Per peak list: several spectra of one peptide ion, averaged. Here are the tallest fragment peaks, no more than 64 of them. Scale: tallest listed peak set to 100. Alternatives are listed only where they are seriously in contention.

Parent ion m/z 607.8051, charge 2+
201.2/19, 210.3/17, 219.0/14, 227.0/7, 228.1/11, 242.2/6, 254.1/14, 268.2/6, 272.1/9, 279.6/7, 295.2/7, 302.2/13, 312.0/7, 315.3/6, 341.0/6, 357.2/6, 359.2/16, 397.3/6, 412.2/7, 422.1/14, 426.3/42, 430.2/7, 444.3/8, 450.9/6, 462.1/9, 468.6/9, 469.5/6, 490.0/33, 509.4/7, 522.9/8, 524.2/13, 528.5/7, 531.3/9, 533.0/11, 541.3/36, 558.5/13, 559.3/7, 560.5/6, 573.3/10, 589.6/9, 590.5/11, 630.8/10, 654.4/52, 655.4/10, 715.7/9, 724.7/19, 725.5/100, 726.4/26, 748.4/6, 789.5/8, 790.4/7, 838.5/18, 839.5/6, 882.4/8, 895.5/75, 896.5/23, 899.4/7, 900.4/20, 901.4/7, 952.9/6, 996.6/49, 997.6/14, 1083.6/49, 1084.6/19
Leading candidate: MSTGLAL[Label:13C(6)]DSEGK, probability 99%
Mods: a heavy SILAC label on L7
Formula: C43[13C]6H85N13O20S
Bond coverage: 7 of 11
Source protein: Uncharacterized protein YncE (yncE, P76116)
Position in protein: 186-197
Taxon: Escherichia coli
Assignments: b2-H2O at 201.2 | b2 at 219.0 | b3-H2O at 302.2 | y3-H2O at 315.3 | b4-H2O at 359.2 | y10-H2O^2 at 490.0 | y6 at 654.4 | y6 isotope at 655.4 | y7 at 725.5 | y7 isotope at 726.4 | y8 at 838.5 | y8 isotope at 839.5 | b9 at 882.4 | y9 at 895.5 | y9 isotope at 896.5 | y10 at 996.6 | y10 isotope at 997.6 | y11 at 1083.6 | y11 isotope at 1084.6

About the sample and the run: Sample: Escherichia coli. MS/MS fragmentation: HCD. Fragments were measured at unit resolution, so match them within 0.5 m/z.